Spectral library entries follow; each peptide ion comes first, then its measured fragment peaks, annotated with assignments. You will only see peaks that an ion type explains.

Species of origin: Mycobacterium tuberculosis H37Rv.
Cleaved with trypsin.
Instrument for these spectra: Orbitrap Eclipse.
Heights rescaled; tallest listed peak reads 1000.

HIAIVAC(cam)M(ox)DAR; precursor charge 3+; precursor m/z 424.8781
110.0708/1000 [immonium H],
175.1185/573 [y1],
246.1559/413 [y2],
251.1503/216 [b2],
304.1761/241 [b3-H2O],
322.1872/331 [b3],
435.2711/373 [b4],
604.2531/249 [y5-CH4SO],
675.2884/249 [y6-CH4SO]
Confidence in the match: 0.99

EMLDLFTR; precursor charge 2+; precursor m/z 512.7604
120.0806/243 [immonium F],
175.1187/425 [y1],
233.0956/386 [a2],
261.0917/151 [b2],
276.1670/187 [y2],
423.2359/508 [y3],
471.1909/186 [b4-H2O],
536.3205/732 [y4],
651.3467/1000 [y5],
764.4312/841 [y6]
Confidence in the match: 0.99

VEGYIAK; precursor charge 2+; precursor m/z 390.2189
129.1018/523 [y1-H2O],
130.0858/443 [y1-NH3],
136.0754/1000 [immonium Y],
147.1126/787 [y1],
201.1232/500 [a2],
218.1499/389 [y2],
258.1456/201 [a3],
331.2347/152 [y3],
334.1777/150 [internal GYI],
350.1349/263 [internal EGY],
551.3212/267 [y5],
633.3336/367 [b6],
680.3627/218 [y6]
Confidence in the match: 0.99